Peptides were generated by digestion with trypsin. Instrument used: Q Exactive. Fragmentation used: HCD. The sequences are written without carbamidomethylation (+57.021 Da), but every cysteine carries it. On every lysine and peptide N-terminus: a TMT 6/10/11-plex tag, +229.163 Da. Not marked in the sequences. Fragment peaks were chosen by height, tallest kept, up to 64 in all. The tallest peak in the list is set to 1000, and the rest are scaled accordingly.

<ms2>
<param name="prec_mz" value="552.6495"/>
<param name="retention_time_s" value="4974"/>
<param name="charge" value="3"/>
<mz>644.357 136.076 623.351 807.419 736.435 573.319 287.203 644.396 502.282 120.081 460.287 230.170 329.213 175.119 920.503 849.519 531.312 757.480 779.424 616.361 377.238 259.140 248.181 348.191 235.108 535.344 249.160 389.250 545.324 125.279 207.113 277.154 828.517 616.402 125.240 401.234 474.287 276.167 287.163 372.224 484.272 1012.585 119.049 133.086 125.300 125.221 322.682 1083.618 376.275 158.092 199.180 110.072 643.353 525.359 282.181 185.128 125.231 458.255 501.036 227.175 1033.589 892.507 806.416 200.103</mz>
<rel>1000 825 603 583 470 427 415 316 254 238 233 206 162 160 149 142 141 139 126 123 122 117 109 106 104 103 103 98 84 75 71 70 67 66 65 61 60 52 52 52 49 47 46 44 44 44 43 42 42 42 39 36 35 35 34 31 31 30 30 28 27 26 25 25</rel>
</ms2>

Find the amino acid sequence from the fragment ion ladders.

The precursor m/z of 552.6495 at charge 3+ translates to a neutral mass of 1654.927 Da.

y series read C-terminus first; origin at water plus a proton (19.018):
y1 175.119: +156.101 = R
y2 276.167: +101.048 = T
y3 389.250: +113.083 = L/I
y4 460.287: +71.037 = A
y5 623.351: +163.064 = Y
y6 736.435: +113.084 = L/I
y7 849.519: +113.084 = L/I
y8 1012.585: +163.066 = Y
y9 1083.618: +71.033 = A
Subtract the last y ion from the whole peptide (MH+): 572.32 = a gap, left open

b series (read from the N-terminus; start 1.007, a proton):
b2 401.234: +400.227 = a mass that would fit G + N, after taking off the terminal +229.16
b3 502.282: +101.048 = T
b4 573.319: +71.037 = A
b5 644.357: +71.038 = A
b6 807.419: +163.062 = Y
b7 920.503: +113.084 = L/I
b8 1033.589: +113.086 = L/I

Reading, N- to C-terminus: <gap 400.227>TAAYLLYALTR (unresolved stretches are given as masses). Read L as L or I.

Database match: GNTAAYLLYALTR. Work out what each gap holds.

[TMT6plex]-GN accounts for the 400.227 gap (calc. 400.227).
The whole peptide comes to 1654.925 Da, against 1654.927 measured.

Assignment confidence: very high, 99%
Peak annotations: 136.076 is imm Y | 158.092 is y1-NH3 | 175.119 is y1 | 185.128 is AL internal | 199.180 is LL-CO internal | 207.113 is AY-CO internal | 227.175 is LL internal | 230.170 is tag ion | 235.108 is AY internal | 249.160 is YL-CO internal | 259.140 is y2-NH3 | 276.167 is y2 | 277.154 is YL internal | 348.191 is AYL internal | 372.224 is y3-NH3 | 389.250 is y3 | 401.234 is b2 | 460.287 is y4 | 474.287 is a3 | 484.272 is b3-H2O | 502.282 is b3 | 545.324 is a4 | 573.319 is b4 | 616.361 is a5 | 623.351 is y5 | 644.357 is b5 | 736.435 is y6 | 779.424 is a6 | 807.419 is b6 | 849.519 is y7 | 892.507 is a7 | 920.503 is b7 | 1012.585 is y8 | 1033.589 is b8 | 1083.618 is y9